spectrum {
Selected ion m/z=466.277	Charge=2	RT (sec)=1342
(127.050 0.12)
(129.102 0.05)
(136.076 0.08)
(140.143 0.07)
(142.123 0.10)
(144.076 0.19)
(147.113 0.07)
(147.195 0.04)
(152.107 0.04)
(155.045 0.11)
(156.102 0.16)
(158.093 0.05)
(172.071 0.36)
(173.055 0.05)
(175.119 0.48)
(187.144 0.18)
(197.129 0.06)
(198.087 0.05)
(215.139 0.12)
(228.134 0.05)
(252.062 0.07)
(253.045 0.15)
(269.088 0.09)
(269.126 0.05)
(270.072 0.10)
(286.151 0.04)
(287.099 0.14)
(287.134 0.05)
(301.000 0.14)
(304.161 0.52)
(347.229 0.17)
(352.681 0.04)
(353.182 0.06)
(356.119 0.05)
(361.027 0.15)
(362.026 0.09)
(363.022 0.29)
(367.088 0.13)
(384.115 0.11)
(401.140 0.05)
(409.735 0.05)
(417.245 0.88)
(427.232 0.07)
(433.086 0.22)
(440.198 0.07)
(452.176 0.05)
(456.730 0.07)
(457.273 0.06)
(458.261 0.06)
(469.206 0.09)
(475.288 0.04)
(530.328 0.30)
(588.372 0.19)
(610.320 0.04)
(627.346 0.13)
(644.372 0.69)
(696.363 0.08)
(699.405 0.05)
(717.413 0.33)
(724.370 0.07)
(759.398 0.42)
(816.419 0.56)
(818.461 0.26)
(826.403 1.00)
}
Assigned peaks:
147.113 → y1+
347.229 → y2+
475.288 → y3+
588.372 → y4+
717.413 → y5+
818.461 → y6+
409.735 → y6++
215.139 → b2+
129.102 → y1-H2O+
457.273 → y3-H2O+
458.261 → y3-NH3+
699.405 → y5-H2O+
197.129 → b2-H2O+
187.144 → a2+
Peptide call: LTELQK[Lactyl]K (prob. 90%)
Chemical formula: C41H74N10O14
Calculated mass: 930.5386 Da
Intensity explained: 16%
Bonds covered: 6 of 6
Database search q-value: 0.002

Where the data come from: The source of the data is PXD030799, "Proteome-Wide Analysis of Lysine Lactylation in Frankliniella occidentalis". The material is from Frankliniella sp. BIOUG14947-G11. The sample: material: whole insect; extract: anti-lactyllysine immunoaffinity enrichment. Protease for the digest: trypsin. Recorded with HCD fragmentation (instrument: Q Exactive HF).